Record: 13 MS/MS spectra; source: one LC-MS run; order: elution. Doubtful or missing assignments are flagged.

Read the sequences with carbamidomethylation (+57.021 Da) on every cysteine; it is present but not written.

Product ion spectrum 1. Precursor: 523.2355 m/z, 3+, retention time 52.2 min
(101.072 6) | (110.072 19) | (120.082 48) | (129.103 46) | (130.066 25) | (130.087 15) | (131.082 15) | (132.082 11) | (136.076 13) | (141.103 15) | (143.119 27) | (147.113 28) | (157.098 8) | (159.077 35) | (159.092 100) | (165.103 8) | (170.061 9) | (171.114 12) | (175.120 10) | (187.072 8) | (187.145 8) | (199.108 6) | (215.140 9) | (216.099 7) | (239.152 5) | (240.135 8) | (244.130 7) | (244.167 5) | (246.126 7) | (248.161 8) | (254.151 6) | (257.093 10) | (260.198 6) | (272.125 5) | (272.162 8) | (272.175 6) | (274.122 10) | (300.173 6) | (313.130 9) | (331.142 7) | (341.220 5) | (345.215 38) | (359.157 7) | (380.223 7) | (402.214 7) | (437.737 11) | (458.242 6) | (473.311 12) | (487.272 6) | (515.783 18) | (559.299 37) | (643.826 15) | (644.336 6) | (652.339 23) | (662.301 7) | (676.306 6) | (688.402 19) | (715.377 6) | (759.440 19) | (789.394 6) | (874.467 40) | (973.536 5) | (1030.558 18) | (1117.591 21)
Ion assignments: 147.11 (y1), 129.10 (b2²⁺), 644.34 (b5), 130.09 (y1-NH3), 130.07 (y2-NH3²⁺)
Sequence: KKEEEEEEEEEK selected as M+3 (speculative)
Observed mass: 1566.685 Da (M+3 peak)

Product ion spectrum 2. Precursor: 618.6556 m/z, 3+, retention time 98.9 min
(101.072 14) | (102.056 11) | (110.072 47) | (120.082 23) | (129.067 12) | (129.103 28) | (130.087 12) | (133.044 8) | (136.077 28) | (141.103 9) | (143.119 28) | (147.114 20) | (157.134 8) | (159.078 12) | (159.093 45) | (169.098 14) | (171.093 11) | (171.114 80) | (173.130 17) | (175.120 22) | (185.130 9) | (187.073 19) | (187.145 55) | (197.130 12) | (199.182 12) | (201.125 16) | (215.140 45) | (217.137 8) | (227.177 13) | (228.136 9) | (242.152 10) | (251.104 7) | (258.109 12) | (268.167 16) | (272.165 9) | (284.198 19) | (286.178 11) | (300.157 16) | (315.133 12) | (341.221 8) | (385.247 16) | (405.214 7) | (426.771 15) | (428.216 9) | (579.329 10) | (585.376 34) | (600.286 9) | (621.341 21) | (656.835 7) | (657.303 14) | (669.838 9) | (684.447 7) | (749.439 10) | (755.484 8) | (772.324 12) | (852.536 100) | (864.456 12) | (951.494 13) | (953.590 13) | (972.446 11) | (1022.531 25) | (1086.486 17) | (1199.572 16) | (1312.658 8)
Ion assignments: 147.11 (y1), 405.21 (y4), 657.30 (y6), 772.32 (y7), 972.45 (y9), 1086.49 (y10), 1199.57 (y11), 600.29 (y11²⁺), 1312.66 (y12), 656.84 (y12²⁺), 171.11 (b2), 242.15 (b3), 428.22 (b5), 129.10 (y1-H2O), 130.09 (y1-NH3), 143.12 (a2), 258.11 (int. AGE), 300.16 (int. GEI), 315.13 (int. GAGE), 341.22 (int. LLN), 102.06 (imm E), 110.07 (imm H)
Sequence: LGAGEILLNSIDHDGSNK selected as M+1 (firm)
Monoisotopic mass: 1851.9327 Da | Species: Candida albicans | Observed mass: 1852.945 Da (M+1 peak)

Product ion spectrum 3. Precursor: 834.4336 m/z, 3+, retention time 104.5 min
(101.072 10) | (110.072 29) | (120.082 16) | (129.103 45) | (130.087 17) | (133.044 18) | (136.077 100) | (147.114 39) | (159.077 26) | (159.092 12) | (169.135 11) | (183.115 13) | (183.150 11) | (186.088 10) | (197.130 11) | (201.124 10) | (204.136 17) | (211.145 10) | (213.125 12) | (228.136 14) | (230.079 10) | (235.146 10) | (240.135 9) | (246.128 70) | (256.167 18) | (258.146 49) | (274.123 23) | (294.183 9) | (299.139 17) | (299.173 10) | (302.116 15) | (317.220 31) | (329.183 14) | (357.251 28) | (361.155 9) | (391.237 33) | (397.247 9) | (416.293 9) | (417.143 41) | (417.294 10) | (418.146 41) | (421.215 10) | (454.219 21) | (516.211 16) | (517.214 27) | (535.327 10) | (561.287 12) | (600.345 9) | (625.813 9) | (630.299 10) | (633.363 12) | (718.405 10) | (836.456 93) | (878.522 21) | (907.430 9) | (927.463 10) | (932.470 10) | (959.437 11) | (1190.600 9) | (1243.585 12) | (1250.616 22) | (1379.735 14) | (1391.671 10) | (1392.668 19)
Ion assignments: 147.11 (y1), 294.18 (y2), 183.12 (y3²⁺), 535.33 (y5), 391.24 (y7²⁺), 878.52 (y8), 1379.74 (y13), 230.08 (b2), 907.43 (b8), 454.22 (b8²⁺), 561.29 (b10²⁺), 129.10 (y1-H2O), 130.09 (y1-NH3), 110.07 (imm H), 120.08 (imm F)
Sequence: DNSEKPVHLTPSTSEPFVGLAFK selected as M+1 (good)
Monoisotopic mass: 2499.2646 Da | Species: Candida albicans | Observed mass: 2500.279 Da (M+1 peak)

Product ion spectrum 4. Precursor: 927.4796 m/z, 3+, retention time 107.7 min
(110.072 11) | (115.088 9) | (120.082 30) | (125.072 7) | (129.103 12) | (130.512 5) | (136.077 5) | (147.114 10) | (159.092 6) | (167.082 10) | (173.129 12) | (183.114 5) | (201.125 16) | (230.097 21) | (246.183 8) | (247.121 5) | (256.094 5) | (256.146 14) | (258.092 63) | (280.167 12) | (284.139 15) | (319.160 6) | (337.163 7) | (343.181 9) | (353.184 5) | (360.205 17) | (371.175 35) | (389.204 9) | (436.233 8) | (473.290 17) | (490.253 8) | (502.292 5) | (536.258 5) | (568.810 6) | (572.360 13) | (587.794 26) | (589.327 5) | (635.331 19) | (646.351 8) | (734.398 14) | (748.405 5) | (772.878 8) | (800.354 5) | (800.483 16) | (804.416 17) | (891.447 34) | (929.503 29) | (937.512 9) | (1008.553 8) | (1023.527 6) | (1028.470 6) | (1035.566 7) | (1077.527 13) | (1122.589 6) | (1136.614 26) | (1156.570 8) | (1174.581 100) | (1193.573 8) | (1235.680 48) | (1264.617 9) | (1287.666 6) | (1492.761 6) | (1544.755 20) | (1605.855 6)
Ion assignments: 147.11 (y1), 246.18 (y2), 490.25 (y4), 589.33 (y5), 804.42 (y8), 891.45 (y9), 1077.53 (y10), 1174.58 (y11), 587.79 (y11²⁺), 1287.67 (y12), 1544.76 (y14), 772.88 (y14²⁺), 201.13 (b2), 389.20 (b4), 502.29 (b5), 937.51 (b9), 1008.55 (b10), 1136.61 (b11), 568.81 (b11²⁺), 1235.68 (b12), 1492.76 (b14), 1605.86 (b15), 129.10 (y1-H2O), 1156.57 (y11-H2O), 635.33 (y12-H2O²⁺), 183.11 (b2-H2O), 173.13 (a2), 230.10 (int. PC-CO), 256.15 (int. PW-CO), 258.09 (int. PC), 284.14 (int. PW), 337.16 (int. AQH), 371.18 (int. PCI), 436.23 (int. VAQH), 110.07 (imm H), 159.09 (imm W)
Sequence: ISSTIVAQHAQVPCIPWSGTGVDEVK selected as M+1 (firm)
Monoisotopic mass: 2778.4011 Da | Species: Candida albicans | Observed mass: 2779.417 Da (M+1 peak)

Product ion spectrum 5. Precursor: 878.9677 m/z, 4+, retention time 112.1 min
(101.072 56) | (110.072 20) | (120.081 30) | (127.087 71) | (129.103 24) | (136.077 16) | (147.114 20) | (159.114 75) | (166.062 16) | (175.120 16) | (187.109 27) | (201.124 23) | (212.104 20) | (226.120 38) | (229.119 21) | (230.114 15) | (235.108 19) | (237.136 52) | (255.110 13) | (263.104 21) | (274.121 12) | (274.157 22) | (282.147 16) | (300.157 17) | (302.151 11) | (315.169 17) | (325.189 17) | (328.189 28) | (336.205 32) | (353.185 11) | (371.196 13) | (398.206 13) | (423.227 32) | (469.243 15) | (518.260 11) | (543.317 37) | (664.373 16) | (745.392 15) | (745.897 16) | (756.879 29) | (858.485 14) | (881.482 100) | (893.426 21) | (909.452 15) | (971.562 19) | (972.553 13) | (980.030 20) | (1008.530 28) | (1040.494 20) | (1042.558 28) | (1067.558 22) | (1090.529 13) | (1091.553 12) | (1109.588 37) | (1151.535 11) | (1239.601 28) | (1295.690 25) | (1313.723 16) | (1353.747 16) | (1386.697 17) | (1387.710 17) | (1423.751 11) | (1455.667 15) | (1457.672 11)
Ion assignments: 147.11 (y1), 1008.53 (y9), 1109.59 (y10), 1295.69 (y12), 1423.75 (y13), 980.03 (y18²⁺), 187.11 (b2), 315.17 (b3), 129.10 (y1-H2O), 398.21 (b4-H2O), 469.24 (b5-H2O), 159.11 (a2), 325.19 (int. PQV), 423.23 (int. PPLD), 664.37 (int. PPLDIQ), 101.07 (imm Q), 110.07 (imm H), 136.08 (imm Y)
Sequence: SVQTAPQVLYSHIEPPLDIQSVTTTTNTTNKK selected as M+1 (good)
Monoisotopic mass: 3510.8206 Da | Species: Candida albicans | Observed mass: 3511.842 Da (M+1 peak)

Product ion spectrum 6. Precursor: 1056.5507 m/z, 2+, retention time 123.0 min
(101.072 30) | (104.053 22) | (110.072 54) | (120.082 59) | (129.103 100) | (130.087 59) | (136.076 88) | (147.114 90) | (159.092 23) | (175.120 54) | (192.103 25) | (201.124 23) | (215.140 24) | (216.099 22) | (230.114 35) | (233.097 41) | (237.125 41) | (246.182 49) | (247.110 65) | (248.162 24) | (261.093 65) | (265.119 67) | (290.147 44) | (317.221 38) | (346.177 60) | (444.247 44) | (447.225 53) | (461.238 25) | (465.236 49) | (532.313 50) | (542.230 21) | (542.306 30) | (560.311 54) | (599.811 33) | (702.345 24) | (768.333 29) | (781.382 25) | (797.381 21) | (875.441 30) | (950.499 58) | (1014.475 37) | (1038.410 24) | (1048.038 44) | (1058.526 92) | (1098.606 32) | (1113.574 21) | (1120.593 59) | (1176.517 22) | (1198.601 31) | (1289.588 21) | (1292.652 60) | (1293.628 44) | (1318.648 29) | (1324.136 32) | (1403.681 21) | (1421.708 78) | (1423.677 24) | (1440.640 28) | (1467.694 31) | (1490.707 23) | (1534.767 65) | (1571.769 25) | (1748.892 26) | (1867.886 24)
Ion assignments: 147.11 (y1), 246.18 (y2), 317.22 (y3), 532.31 (y5), 950.50 (y9), 1120.59 (y11), 1292.65 (y13), 1421.71 (y14), 1534.77 (y15), 1748.89 (y17), 265.12 (b2), 465.24 (b4), 1467.69 (b14), 129.10 (y1-H2O), 130.09 (y1-NH3), 1403.68 (y14-H2O), 702.35 (y14-H2O²⁺), 247.11 (b2-H2O), 346.18 (b3-H2O), 447.23 (b4-H2O), 560.31 (b5-H2O), 237.13 (a2), 1048.04 (precursor-NH3²⁺), 201.12 (int. TV), 215.14 (int. TL), 216.10 (int. SQ), 101.07 (imm Q), 136.08 (imm Y)
Sequence: YTVTLIEGDGIGPEISQAVK + a sodium ion in place of a proton (+21.982 Da) (site open) (good)
Species: Candida albicans | Observed mass: 2111.087 Da

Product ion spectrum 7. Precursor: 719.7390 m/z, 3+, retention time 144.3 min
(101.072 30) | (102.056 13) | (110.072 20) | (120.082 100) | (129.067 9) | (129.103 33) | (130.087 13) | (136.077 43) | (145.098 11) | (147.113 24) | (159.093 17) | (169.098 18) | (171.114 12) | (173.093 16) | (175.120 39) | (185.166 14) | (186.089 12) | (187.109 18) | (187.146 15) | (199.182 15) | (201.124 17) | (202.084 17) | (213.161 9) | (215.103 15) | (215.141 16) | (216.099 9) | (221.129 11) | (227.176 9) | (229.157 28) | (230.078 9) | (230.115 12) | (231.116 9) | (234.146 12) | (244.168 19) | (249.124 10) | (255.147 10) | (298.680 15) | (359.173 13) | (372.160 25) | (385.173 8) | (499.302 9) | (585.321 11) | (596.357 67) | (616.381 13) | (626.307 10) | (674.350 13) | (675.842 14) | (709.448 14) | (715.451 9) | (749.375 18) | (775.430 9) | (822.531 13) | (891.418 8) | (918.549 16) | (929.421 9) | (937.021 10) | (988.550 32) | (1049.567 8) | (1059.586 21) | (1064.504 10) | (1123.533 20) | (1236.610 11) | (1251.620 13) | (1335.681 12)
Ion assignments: 175.12 (y1), 499.30 (y5), 596.36 (y6), 298.68 (y6²⁺), 709.45 (y7), 822.53 (y8), 173.09 (b2), 1123.53 (b11), 1236.61 (b12), 1335.68 (b13), 255.15 (y2-NH3), 145.10 (a2), 101.07 (imm Q), 102.06 (imm E)
Sequence: TAITEALQGTDLVIIPAGVPR and a sodium ion in place of a proton (+21.982 Da), position not fixed by the fragments (tentative)
Observed mass: 2156.195 Da

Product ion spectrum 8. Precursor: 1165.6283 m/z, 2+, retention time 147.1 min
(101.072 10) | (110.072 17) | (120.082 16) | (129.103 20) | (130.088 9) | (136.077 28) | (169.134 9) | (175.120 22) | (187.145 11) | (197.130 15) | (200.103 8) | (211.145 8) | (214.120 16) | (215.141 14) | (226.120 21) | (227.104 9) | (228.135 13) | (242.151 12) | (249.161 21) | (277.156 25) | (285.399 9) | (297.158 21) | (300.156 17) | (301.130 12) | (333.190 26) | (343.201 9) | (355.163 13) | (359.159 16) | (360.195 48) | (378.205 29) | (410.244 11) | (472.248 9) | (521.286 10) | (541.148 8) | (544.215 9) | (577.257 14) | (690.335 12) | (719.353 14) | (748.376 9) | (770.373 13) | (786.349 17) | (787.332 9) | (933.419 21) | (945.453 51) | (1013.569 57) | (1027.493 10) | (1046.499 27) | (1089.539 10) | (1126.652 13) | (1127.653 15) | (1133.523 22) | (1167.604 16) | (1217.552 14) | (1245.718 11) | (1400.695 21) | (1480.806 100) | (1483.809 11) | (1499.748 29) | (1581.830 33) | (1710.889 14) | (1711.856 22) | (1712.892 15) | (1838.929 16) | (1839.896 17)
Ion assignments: 175.12 (y1), 333.19 (y3), 577.26 (y5), 690.34 (y6), 1013.57 (y9), 1126.65 (y10), 1480.81 (y13), 1581.83 (y14), 1710.89 (y15), 1838.93 (y16), 277.16 (b2), 378.21 (b3), 360.20 (b3-H2O), 249.16 (a2), 343.20 (int. TIQ), 355.16 (int. PEQ), 359.16 (int. QET), 101.07 (imm Q), 136.08 (imm Y), 1127.65 (y10 isotope)
Sequence: IYTIQETPEQLPLLIEDASR selected as M+1 (firm)
Monoisotopic mass: 2328.2213 Da | Species: Candida albicans | Observed mass: 2329.242 Da (M+1 peak)

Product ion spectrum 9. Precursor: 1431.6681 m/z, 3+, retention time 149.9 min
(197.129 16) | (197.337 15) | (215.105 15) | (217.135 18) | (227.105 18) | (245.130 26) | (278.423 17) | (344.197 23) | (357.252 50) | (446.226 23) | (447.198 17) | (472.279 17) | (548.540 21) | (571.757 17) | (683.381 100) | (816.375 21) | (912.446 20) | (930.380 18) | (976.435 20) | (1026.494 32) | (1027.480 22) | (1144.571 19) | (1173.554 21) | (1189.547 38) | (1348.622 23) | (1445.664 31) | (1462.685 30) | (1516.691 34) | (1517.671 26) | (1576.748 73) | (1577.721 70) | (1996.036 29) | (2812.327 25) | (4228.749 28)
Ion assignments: 357.25 (y3), 472.28 (y4), 683.38 (y6), 912.45 (y8), 1026.49 (y9), 1189.55 (y10), 1445.66 (y12), 1516.69 (y13), 1348.62 (b12), 1576.75 (b14), 227.11 (int. PE)
Sequence: KVEGLSNLSCMEIDPEAAMSDLQQQAQQYNNDPNDPLK selected as M+2 (good)
Monoisotopic mass: 4289.9515 Da | Species: Candida albicans | Observed mass: 4291.982 Da (M+2 peak)

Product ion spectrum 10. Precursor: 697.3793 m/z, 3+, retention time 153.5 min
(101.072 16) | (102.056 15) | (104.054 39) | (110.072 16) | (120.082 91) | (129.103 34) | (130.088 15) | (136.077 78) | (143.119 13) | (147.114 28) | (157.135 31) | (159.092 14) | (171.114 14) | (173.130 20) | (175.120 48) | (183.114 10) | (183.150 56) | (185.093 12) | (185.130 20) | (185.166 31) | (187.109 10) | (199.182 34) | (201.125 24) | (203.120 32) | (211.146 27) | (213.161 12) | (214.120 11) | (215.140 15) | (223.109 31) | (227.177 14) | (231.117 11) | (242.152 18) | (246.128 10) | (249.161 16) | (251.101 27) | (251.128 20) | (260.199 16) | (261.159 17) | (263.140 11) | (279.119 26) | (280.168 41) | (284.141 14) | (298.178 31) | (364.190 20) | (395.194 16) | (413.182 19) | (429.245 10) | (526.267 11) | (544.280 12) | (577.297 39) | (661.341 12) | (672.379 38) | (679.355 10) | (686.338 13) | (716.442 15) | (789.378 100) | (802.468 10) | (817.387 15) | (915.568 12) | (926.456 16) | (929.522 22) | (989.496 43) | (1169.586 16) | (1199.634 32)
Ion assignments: 175.12 (y1), 577.30 (y5), 789.38 (y7), 395.19 (y7²⁺), 989.50 (y9), 1199.63 (y11), 279.12 (b2), 679.36 (b6), 661.34 (b6-H2O), 280.17 (int. LSP-H2O), 298.18 (int. LSP), 104.05 (imm M), 120.08 (imm F)
Sequence: FMVTLSPIPISLPDSTVDR selected as M+2 (good)
Monoisotopic mass: 2087.0973 Da | Species: Candida albicans | Observed mass: 2089.116 Da (M+2 peak)

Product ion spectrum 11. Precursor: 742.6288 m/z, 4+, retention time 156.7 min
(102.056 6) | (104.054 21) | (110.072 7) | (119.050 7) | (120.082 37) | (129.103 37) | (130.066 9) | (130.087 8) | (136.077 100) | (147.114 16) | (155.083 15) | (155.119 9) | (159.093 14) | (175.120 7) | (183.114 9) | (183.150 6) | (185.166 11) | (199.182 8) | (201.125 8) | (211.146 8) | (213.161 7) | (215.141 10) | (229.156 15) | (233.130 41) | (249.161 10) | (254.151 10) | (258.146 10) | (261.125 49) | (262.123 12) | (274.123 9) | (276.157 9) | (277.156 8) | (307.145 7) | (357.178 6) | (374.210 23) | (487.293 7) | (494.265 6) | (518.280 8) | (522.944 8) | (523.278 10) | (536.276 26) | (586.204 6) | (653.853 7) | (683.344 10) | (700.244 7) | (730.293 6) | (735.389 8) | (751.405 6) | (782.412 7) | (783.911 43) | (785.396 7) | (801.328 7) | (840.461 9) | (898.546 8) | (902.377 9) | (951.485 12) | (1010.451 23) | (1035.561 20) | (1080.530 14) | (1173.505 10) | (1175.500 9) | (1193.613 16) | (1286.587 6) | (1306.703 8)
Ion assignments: 147.11 (y1), 276.16 (y2), 494.27 (y4), 751.41 (y6), 951.49 (y8), 1080.53 (y9), 1193.61 (y10), 1306.70 (y11), 653.85 (y11²⁺), 735.39 (y12²⁺), 783.91 (y13²⁺), 522.94 (y13³⁺), 840.46 (y14²⁺), 1035.56 (y17²⁺), 782.41 (b20³⁺), 129.10 (y1-H2O), 130.09 (y1-NH3), 258.15 (y2-H2O), 254.15 (b5-H2O²⁺), 183.15 (int. IP-CO), 211.15 (int. IP), 233.13 (int. PY-CO), 249.16 (int. YL-CO), 261.13 (int. PY), 277.16 (int. YL), 374.21 (int. IPY), 487.29 (int. YLIP), 102.06 (imm E), 120.08 (imm F), 136.08 (imm Y), 523.28 (y13³⁺ isotope)
Sequence: AVKPEED[Methyl]DNYLIPYILEAEKEAFEK (speculative); or AVKPEEDD[Methyl]NYLIPYILEAEKEAFEK (speculative); or AVK[Methyl]PEEDDNYLIPYILEAEKEAFEK (speculative); or AVKPEE[Methyl]DDNYLIPYILEAEKEAFEK (speculative)
The fragments leave the site open.
Observed mass: 2966.486 Da

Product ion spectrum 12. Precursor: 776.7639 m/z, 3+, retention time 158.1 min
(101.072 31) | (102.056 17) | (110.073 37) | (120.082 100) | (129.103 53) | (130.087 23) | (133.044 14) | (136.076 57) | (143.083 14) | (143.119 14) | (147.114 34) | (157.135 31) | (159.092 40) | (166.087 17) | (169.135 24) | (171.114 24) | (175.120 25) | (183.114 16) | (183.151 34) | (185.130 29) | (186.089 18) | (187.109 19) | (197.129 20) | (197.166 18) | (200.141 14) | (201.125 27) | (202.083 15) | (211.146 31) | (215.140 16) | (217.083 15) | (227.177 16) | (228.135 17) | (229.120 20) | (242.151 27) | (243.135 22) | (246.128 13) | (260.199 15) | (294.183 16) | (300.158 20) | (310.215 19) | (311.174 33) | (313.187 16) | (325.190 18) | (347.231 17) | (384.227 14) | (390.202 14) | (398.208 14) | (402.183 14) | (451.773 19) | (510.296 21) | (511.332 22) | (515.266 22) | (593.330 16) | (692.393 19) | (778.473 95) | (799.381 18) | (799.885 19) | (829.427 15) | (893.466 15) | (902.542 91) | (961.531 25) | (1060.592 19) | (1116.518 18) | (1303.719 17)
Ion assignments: 147.11 (y1), 294.18 (y2), 197.13 (y3²⁺), 593.33 (y5), 692.39 (y6), 902.54 (y8), 451.77 (y8²⁺), 1303.72 (y12), 143.08 (b2), 242.15 (b3), 402.18 (b4), 515.27 (b5), 829.43 (b8), 129.10 (y1-H2O), 130.09 (y1-NH3), 300.16 (int. VAE), 310.22 (int. VPI), 311.17 (int. NPV), 398.21 (int. SNPV), 510.30 (int. PIVAE), 102.06 (imm E), 120.08 (imm F), 133.04 (imm C(cam))
Sequence: AAVCIISNPVNSTVPIVAEVFK (firm)
Monoisotopic mass: 2327.2559 Da | Precursor mass error: +6.0 ppm | Species: Candida albicans | Observed mass: 2327.270 Da

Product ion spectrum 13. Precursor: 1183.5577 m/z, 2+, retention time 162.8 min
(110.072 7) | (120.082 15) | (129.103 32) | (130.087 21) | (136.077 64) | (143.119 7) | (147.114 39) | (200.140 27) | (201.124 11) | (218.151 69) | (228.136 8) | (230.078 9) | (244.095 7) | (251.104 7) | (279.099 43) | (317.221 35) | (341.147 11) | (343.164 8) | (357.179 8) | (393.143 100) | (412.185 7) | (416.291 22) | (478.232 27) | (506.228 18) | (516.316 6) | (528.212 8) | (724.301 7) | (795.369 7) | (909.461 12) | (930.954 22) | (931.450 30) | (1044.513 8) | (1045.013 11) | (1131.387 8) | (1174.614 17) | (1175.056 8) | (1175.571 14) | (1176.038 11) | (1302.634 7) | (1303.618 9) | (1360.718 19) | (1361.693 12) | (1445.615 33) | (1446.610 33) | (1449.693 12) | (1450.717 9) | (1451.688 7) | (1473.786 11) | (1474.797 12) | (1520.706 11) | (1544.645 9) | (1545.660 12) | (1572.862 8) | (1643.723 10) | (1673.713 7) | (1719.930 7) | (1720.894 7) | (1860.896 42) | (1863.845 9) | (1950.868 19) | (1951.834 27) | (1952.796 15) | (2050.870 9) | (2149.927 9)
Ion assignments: 147.11 (y1), 218.15 (y2), 317.22 (y3), 416.29 (y4), 1302.63 (y12), 1860.90 (y17), 930.95 (y17²⁺), 1044.51 (y19²⁺), 279.10 (b2), 393.14 (b3), 506.23 (b4), 129.10 (y1-H2O), 130.09 (y1-NH3), 200.14 (y2-H2O), 201.12 (y2-NH3), 251.10 (a2), 478.23 (a4), 1175.06 (precursor-NH3²⁺), 228.14 (int. NL), 230.08 (int. DN), 244.10 (int. EN), 341.15 (int. PEN), 343.16 (int. DNL), 412.19 (int. PENA), 120.08 (imm F), 136.08 (imm Y), 931.45 (y17²⁺ isotope), 1045.01 (y19²⁺ isotope)
Sequence: YDNLPENAFYMVGGIEDVVAK with a sodium ion in place of a proton (+21.982 Da) (unlocalised) (good)
Species: Candida albicans | Observed mass: 2365.101 Da

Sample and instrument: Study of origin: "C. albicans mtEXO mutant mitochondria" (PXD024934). Species sampled: Candida albicans. Sample conditions: material: isolated mitochondria; extract: FASP trypsin digest. Proteolysis: trypsin. Spectra were acquired by HCD fragmentation; the instrument was LTQ Orbitrap Elite.